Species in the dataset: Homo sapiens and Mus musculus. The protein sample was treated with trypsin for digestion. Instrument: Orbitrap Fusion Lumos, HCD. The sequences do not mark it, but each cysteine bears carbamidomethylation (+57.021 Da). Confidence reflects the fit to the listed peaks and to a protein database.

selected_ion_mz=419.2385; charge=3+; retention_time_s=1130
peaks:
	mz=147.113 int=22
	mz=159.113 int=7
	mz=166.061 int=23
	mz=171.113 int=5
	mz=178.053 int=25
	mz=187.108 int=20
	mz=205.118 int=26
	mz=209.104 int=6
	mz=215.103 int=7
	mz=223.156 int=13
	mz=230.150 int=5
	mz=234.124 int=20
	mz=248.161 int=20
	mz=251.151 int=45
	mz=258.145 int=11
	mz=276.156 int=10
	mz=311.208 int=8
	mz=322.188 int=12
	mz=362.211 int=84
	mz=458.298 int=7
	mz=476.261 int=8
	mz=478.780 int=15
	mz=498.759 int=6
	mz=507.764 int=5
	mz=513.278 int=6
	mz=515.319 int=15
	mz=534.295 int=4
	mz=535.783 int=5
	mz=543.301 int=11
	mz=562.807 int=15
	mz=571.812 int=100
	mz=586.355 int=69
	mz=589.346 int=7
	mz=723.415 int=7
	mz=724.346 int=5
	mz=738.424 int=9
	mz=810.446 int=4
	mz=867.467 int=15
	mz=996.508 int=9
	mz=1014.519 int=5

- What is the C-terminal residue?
  K, that is, lysine.

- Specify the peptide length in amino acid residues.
  Residues: 11.

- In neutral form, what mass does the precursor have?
  1254.694 Da, from (m/z − 1.00728) × 3.

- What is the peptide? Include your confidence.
  - LGEGRLPKEEK (confidence 99%)

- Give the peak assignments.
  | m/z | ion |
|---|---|
| 147.113 | y1 |
| 276.156 | y2 |
| 478.780 | y8++ |
| 543.301 | y9++ |
| 571.812 | y10++ |
| 171.113 | b2 |
| 513.278 | b5 |
| 723.415 | b7 |
| 362.211 | b7++ |
| 258.145 | y2-H2O |
| 534.295 | y9-H2O++ |
| 562.807 | y10-H2O++ |
Probably mixed in: IHAGPITK (2+, m/z 418.75): y2 248.161, b2 251.151, b3 322.188, y4 458.298, b5 476.261, y5 515.319, y6 586.355, b6 589.346